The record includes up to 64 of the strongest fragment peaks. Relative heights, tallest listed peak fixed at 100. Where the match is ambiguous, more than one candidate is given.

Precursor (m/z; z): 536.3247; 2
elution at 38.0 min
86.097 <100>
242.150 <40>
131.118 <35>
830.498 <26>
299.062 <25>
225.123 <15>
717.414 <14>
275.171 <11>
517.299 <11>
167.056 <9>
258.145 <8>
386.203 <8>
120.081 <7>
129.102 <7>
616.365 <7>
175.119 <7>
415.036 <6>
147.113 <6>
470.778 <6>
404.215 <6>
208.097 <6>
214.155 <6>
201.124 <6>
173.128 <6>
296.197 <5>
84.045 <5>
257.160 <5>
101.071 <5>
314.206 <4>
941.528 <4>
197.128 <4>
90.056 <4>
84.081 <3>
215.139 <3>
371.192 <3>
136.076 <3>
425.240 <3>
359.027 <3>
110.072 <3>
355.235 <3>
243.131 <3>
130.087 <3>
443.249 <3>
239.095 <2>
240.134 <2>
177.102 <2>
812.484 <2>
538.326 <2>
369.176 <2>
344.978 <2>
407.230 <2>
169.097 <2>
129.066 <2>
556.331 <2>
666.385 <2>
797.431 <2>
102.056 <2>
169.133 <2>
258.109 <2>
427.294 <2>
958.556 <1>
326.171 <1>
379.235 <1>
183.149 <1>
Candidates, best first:
1. LQLTVLEQK (99%)
Mods: none
Calculated monoisotopic mass: 1070.6336 Da
Share of listed intensity explained: 72%
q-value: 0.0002
Residues whose order the peaks leave open: none
Interpreted peaks:
86.097 <100> (Imm-L/I)
242.150 <40> (b2)
131.118 <35> (?)
830.498 <26> (y7)
299.062 <25> (?)
225.123 <15> (b2-NH3)
717.414 <14> (y6)
275.171 <11> (y2)
517.299 <11> (y4)
167.056 <9> (?)
258.145 <8> (y2-NH3)
386.203 <8> (y3-H2O)
120.081 <7> (?)
129.102 <7> (y1-H2O)
616.365 <7> (y5)
175.119 <7> (?)
415.036 <6> (?)
147.113 <6> (y1)
470.778 <6> (y8-H2O++)
404.215 <6> (y3)
208.097 <6> (?)
214.155 <6> (a2)
201.124 <6> (int TV)
173.128 <6> (int TV-CO)
296.197 <5> (int LTV-H2O)
84.045 <5> (Imm-E-H2O)
257.160 <5> (y2-H2O)
101.071 <5> (Imm-Q)
314.206 <4> (int LTV)
941.528 <4> (y8-NH3)
197.128 <4> (int LT-H2O)
90.056 <4> (?)
84.081 <3> (Imm-K-NH3)
215.139 <3> (int LT)
371.192 <3> (int LEQ)
136.076 <3> (?)
425.240 <3> (?)
359.027 <3> (?)
110.072 <3> (?)
355.235 <3> (b3)
243.131 <3> (int LE)
130.087 <3> (y1-NH3)
443.249 <3> (int TVLE)
239.095 <2> (?)
240.134 <2> (?)
177.102 <2> (?)
812.484 <2> (y7-H2O)
538.326 <2> (b5-NH3)
369.176 <2> (?)
344.978 <2> (?)
407.230 <2> (?)
169.097 <2> (?)
129.066 <2> (?)
556.331 <2> (?)
666.385 <2> (?)
797.431 <2> (?)
102.056 <2> (Imm-E)
169.133 <2> (?)
258.109 <2> (int EQ)
427.294 <2> (int LTVL)
958.556 <1> (y8)
326.171 <1> (?)
379.235 <1> (?)
183.149 <1> (?)

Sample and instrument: The biological material was derived from Myxococcus xanthus DK 1622. Conditions of this sample: strain: DK1622 derivative. The enzyme used for digestion was trypsin. MS/MS acquired on Q Exactive.